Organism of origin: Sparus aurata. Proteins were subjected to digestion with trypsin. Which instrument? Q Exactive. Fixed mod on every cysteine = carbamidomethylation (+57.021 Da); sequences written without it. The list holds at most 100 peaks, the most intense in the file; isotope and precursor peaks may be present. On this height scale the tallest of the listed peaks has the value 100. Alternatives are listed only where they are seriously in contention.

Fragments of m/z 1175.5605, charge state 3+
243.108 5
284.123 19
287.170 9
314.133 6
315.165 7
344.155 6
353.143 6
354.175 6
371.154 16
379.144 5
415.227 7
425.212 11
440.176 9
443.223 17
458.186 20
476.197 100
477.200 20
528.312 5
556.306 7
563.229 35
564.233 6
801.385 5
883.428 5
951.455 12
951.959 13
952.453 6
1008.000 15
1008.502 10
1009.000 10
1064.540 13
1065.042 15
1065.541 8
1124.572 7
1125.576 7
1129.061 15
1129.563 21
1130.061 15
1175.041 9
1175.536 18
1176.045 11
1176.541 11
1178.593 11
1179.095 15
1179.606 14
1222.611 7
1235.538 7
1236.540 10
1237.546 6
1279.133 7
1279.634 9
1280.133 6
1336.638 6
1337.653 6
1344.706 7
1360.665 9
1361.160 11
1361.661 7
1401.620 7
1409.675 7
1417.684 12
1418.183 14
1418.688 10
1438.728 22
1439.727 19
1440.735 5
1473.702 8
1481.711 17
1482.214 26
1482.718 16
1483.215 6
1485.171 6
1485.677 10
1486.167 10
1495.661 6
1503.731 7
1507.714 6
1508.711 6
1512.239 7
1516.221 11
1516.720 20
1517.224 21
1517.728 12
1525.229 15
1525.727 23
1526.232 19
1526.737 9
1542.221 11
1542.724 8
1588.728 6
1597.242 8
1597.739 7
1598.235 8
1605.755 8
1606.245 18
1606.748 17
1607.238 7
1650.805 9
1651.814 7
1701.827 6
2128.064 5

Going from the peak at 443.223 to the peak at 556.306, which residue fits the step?
The residue mass of leucine or isoleucine (L/I) is 113.084, which matches the gap of 113.083.

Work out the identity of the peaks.
  379.144 y4
  476.197 y5 +P
  563.229 y6 +S
  1485.171 y26^2+
  1605.755 y29^2+ +GAI
  315.165 b4
  443.223 b6 +GA
  556.306 b7 +I
  1438.728 b14
  1650.805 b16 +PD
  951.455 b18^2+ +HN
  1008.000 b19^2+ +L
  2128.064 b20 +I
  1064.540 b20^2+
  1129.061 b21^2+ +E
  1178.593 b22^2+ +V
  1279.133 b24^2+ +SN
  1360.665 b25^2+ +Y
  1417.684 b26^2+ +N
  1481.711 b27^2+ +Q
  1525.229 b28^2+ +S
  458.186 y5-H2O
  1597.242 y29-NH3^2+
  354.175 b5-H2O
  425.212 b6-H2O
  1516.221 b28-H2O^2+
  287.170 a4
  415.227 a6
  528.312 a7
  243.108 int NQ
  284.123 int PEG
  314.133 int SPE
  371.154 int SPEG
  477.200 y5 M+1
  564.233 y6 M+1
  951.959 b18^2+ M+1
  952.453 b18^2+ M+2
  1008.502 b19^2+ M+1
  1009.000 b19^2+ M+2
  1065.042 b20^2+ M+1
  1065.541 b20^2+ M+2
  1129.563 b21^2+ M+1
  1130.061 b21^2+ M+2
  1179.095 b22^2+ M+1
  1179.606 b22^2+ M+2
  1279.634 b24^2+ M+1
  1280.133 b24^2+ M+2
  1361.160 b25^2+ M+1
  1361.661 b25^2+ M+2
  1418.183 b26^2+ M+1
  1418.688 b26^2+ M+2
  1439.727 b14 M+1
  1440.735 b14 M+2
  1482.214 b27^2+ M+1
  1482.718 b27^2+ M+2
  1483.215 b27^2+ M+3
  1485.677 y26^2+ M+1
  1486.167 y26^2+ M+2
  1516.720 b28-H2O^2+ M+1
  1517.224 b28-H2O^2+ M+2
  1517.728 b28-H2O^2+ M+3
  1525.727 b28^2+ M+1
  1526.232 b28^2+ M+2
  1526.737 b28^2+ M+3
  1597.739 y29-NH3^2+ M+1
  1598.235 y29-NH3^2+ M+2
  1606.245 y29^2+ M+1
  1606.748 y29^2+ M+2
  1607.238 y29^2+ M+3
  1651.814 b16 M+1

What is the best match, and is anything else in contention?
SGAVGAITSLYFRDPDHNLIEVSNYNQSPEGSS - 99%

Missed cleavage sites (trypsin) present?
missed=1; after R13.